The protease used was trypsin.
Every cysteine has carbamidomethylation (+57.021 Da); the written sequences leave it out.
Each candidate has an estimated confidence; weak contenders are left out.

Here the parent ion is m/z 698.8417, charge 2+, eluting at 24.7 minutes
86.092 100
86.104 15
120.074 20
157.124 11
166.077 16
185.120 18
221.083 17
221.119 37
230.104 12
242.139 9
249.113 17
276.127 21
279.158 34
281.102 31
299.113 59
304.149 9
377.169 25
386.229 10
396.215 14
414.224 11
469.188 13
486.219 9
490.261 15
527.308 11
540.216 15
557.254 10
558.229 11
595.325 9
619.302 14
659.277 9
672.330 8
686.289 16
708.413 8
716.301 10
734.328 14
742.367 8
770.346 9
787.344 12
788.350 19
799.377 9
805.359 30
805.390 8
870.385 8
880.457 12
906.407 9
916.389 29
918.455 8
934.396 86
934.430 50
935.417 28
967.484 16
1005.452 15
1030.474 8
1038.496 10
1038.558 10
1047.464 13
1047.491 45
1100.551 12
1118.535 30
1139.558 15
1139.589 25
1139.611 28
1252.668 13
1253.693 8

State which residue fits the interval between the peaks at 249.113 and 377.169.
Gap 128.056: glutamine (Q), residue mass 128.059.

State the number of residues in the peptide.
Residues: 12.

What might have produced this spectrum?
TFQLEDAEIAIF
Estimated probability: 99%

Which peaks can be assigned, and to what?
249.113 [b2]; 377.169 [b3]; 486.219 [int(QLED)]; 490.261 [b4]; 619.302 [b5]; 716.301 [b6-H2O]; 734.328 [b6]; 787.344 [b7-H2O]; 788.350 [b7-NH3]; 805.359 [b7]; 906.407 [a8]; 916.389 [b8-H2O]; 934.430 [b8]; 935.417 [b8 isotope]; 1030.474 [b9-NH3]; 1047.491 [b9]; 1118.535 [b10]

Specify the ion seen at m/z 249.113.
m/z 249.113 = b2; the first 2 residues (TF), charge 1+.

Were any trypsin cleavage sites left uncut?
It has none.

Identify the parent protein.
PorA subunit of pyruvate:flavodoxin oxidoreductase (porA, O68223, Helicobacter pylori), residues 263 to 274; it is shared, with other genes numbering 27.

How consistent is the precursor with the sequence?
A theoretical m/z of 698.8534 puts the error at -16.7 ppm.